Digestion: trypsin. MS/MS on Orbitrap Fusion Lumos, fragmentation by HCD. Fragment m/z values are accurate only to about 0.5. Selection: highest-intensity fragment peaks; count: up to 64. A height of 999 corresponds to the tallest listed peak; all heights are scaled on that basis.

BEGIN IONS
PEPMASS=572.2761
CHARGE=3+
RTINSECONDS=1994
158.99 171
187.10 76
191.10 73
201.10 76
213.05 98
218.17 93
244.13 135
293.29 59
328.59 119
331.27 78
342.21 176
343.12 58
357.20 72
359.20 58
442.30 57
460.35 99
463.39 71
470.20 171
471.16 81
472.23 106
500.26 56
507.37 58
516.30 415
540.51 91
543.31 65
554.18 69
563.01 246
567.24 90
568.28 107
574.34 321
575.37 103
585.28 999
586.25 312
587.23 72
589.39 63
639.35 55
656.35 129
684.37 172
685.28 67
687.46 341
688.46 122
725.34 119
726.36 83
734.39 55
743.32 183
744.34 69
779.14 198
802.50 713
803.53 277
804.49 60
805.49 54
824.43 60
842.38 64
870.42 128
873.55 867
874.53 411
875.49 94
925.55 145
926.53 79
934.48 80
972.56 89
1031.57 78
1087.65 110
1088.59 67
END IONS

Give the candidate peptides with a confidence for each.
{"GTPDEQDVADLNELAK": 0.99}

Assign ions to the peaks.
b2: 158.99
y2-NH3: 201.10
y2: 218.17
y3: 331.27
y4-H2O: 442.30
y4: 460.35
a5: 472.23
b5: 500.26
y5: 574.34
y5 M+1: 575.37
y6: 687.46
y6 M+1: 688.46
b7-H2O: 725.34
b7: 743.32
b7 M+1: 744.34
y14 2+: 779.14
y7: 802.50
y7 M+1: 803.53
b8-H2O: 824.43
b8: 842.38
y8: 873.55
y8 M+1: 874.53
y9: 972.56
y10: 1087.65
y10 M+1: 1088.59

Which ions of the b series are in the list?
b2, b5, b7 and b8.

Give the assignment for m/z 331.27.
m/z 331.27 = y3; the last 3 residues (LAK), charge 1+.

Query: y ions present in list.
y2, y3, y4, y5, y6, y7, y8, y9, y10 and y14.

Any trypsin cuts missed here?
Missed sites: 0.